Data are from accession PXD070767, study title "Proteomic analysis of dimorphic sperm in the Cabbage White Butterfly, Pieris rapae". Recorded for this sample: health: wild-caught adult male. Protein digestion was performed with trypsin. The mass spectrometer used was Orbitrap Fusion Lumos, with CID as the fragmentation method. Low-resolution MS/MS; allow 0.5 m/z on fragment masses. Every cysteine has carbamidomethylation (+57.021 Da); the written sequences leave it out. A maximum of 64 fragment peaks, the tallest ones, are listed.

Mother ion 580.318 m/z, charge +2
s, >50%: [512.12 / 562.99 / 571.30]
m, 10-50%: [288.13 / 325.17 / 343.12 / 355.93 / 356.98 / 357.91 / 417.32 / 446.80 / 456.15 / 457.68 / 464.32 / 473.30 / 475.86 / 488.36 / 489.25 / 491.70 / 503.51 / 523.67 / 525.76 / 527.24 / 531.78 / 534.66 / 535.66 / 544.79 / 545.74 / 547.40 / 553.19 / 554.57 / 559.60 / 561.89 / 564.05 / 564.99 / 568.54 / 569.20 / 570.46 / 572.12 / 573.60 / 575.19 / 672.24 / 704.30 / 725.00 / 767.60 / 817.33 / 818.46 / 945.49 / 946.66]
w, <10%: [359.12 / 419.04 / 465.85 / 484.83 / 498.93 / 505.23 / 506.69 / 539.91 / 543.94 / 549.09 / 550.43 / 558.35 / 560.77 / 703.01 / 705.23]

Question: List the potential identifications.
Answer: LTQLESAELR
Posterior probability: 99%
Other contenders: none

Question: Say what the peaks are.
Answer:
  288.13 y2
  325.17 b3-H2O
  343.12 b3
  456.15 b4
  473.30 y8(2+)
  523.67 y9(2+)
  571.30 parent-H2O(2+)
  575.19 y5
  672.24 b6
  704.30 y6
  705.23 y6+i
  817.33 y7
  818.46 y7+i
  945.49 y8

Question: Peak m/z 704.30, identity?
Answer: m/z 704.30 is due to y6, that is, the last 6 residues (ESAELR), charge 1+.

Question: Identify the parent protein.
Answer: Uncharacterized protein (PMACD_LOCUS325, A0A821L4P9, Pieris macdunnoughi), residues 133 to 142.

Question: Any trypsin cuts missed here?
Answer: No.